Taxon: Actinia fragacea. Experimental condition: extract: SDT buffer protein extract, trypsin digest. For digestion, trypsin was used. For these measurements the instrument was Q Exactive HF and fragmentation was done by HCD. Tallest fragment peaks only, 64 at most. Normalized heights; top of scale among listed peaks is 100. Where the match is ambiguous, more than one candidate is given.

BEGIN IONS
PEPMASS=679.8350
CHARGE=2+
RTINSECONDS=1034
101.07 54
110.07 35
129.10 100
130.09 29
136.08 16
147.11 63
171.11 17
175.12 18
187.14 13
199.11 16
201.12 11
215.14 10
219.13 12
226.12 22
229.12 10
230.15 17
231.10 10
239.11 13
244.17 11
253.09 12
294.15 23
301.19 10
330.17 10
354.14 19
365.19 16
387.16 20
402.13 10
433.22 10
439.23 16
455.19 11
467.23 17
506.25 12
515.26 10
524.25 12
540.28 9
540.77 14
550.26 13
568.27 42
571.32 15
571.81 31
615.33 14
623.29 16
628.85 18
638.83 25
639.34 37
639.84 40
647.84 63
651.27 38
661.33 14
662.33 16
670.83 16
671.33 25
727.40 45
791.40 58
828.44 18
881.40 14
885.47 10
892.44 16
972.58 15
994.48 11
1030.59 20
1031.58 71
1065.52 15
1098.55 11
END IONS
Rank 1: ITDHTPSELAM[Oxidation]K
Estimated probability: 99%
Modified residues: oxidation on M11
Elemental formula: C57H95N15O21S
Calculated mass: 1357.6548 Da
Error: +0.5 ppm
Protein match: Fructose-bisphosphate aldolase (LOC116288771, A0A6P8H7K2)
Order taken from the database: P6-E8
Ion assignments: 147.11 -> y1, 294.15 -> y2, 365.19 -> y3, 791.40 -> y7, 892.44 -> y8, 515.26 -> y9^2, 623.29 -> y11^2, 215.14 -> b2, 330.17 -> b3, 467.23 -> b4, 568.27 -> b5, 881.40 -> b8, 994.48 -> b9, 1065.52 -> b10, 129.10 -> y1-H2O, 130.09 -> y1-NH3, 230.15 -> y2-CH4SO, 301.19 -> y3-CH4SO, 727.40 -> y7-CH4SO, 828.44 -> y8-CH4SO, 506.25 -> y9-H2O^2, 550.26 -> b5-H2O, 187.14 -> a2, 439.23 -> a4, 540.28 -> a5, 647.84 -> parent-CH4SO^2, 670.83 -> parent-H2O^2, 354.14 -> int TDH, 455.19 -> int TDHT, 110.07 -> immonium H, 671.33 -> parent-H2O^2 isotope